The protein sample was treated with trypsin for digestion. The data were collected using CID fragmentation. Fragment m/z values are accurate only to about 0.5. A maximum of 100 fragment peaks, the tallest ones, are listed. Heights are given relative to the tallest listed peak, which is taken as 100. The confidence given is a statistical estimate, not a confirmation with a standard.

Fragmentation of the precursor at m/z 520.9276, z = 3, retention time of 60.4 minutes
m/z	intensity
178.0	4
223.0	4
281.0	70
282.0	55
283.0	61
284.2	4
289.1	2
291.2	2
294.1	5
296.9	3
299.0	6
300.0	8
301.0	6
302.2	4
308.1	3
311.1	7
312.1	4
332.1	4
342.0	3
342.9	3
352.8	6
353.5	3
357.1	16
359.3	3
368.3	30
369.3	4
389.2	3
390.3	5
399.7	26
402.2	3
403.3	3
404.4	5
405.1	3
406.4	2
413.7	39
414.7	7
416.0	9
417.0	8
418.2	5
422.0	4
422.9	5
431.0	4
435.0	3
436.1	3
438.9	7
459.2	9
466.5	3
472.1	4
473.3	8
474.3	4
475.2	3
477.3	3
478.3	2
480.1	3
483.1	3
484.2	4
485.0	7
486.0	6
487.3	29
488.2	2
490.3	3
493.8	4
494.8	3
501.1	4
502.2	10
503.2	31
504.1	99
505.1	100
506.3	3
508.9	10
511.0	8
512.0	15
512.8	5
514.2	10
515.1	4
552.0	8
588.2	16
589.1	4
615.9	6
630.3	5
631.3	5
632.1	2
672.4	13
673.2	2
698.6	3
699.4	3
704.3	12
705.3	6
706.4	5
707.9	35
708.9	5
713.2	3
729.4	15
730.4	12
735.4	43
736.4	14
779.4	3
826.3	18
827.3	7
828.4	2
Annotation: 459.2 y4, 588.2 y5 +E, 735.4 y6 +F, 368.3 y6^2+, 713.2 b6, 357.1 b6^2+, 826.3 b7 +L, 413.7 b7^2+, 487.3 b8^2+ +F, 552.0 b9^2+ +E, 672.4 b11^2+ +QI, 707.9 b12^2+ +A, 589.1 y5 iso1, 736.4 y6 iso1, 827.3 b7 iso1
Proposed peptide: DEHFSPLFEQIAK, very high, 99%
Modified residues: none | Theoretical neutral mass: 1559.7620 Da | Precursor mass error: -0.7 ppm | Matched intensity: 26% | Bonds covered: 6 of 12 | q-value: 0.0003